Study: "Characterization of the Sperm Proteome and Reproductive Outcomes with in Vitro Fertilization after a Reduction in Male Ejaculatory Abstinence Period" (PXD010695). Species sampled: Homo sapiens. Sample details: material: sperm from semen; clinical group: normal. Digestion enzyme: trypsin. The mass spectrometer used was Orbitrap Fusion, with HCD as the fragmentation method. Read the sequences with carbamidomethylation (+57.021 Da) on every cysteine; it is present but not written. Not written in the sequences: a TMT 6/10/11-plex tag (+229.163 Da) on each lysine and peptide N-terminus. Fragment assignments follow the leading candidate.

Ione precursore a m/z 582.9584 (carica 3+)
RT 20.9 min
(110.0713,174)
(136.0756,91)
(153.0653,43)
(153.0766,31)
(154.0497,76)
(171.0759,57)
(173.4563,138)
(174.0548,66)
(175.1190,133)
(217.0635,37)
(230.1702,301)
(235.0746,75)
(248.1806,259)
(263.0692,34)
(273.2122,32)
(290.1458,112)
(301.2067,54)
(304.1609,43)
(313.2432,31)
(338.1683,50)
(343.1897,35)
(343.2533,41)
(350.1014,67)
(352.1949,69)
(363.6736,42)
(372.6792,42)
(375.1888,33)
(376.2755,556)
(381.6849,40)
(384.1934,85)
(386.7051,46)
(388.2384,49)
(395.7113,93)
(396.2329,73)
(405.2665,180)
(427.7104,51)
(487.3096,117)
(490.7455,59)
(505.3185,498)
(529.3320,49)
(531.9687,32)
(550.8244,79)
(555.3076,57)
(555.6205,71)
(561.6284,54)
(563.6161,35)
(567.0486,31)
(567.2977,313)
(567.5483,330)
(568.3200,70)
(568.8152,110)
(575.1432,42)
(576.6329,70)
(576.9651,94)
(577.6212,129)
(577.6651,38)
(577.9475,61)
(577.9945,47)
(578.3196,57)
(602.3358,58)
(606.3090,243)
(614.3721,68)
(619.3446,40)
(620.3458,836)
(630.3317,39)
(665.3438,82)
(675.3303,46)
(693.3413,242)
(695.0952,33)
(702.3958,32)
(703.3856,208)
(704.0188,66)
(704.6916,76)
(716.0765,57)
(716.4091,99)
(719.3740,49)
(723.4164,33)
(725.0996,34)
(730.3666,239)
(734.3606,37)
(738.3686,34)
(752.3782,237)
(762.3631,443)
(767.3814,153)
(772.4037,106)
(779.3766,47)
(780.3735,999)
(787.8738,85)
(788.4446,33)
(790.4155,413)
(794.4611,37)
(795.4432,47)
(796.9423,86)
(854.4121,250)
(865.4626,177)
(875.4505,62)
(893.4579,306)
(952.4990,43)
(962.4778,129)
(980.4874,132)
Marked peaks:
y1 +K	376.2755
y2 +E	505.3185
y3 +D	620.3458
y4 +M(+15.99)	767.3814
y4++	384.1934
y5 +S	854.4121
y5++	427.7104
b1 +A	301.2067
b2 +S	388.2384
b3 +W(+31.99)	606.3090
b4 +S	693.3413
b5 +S	780.3735
b6 +L	893.4579
b7 +S	980.4874
y2-H2O	487.3096
y3-H2O	602.3358
y4-CH4SO	703.3856
y4-CH4SO++	352.1949
y4-H2O++	375.1888
y5-CH4SO	790.4155
y5-CH4SO++	395.7113
b4-H2O	675.3303
b5-H2O	762.3631
b6-H2O	875.4505
b7-H2O	962.4778
a1	273.2122
a3	578.3196
a4	665.3438
a5	752.3782
a6	865.4626
a7	952.4990
prec-CH4SO+++	561.6284
int. SM(+15.99)-H2O	217.0635
int. SM(+15.99)	235.0746
int. M(+15.99)D	263.0692
int. SM(+15.99)D	350.1014
intact tag	230.1702
Best candidate: ASW(+31.99)SSLSM(+15.99)DEK - 0.90
Modifications: dioxidation on W3 and oxidation on M8; Formula: C68[13C]8H121N15[15N]2O27S; Monoisotopic mass: 1745.8548 Da; Explained intensity: 60%; Protein: Cytochrome c oxidase subunit 4 isoform 1, mitochondrial (COX4I1, P13073); Species: Homo sapiens; Measured neutral mass: 1745.853 Da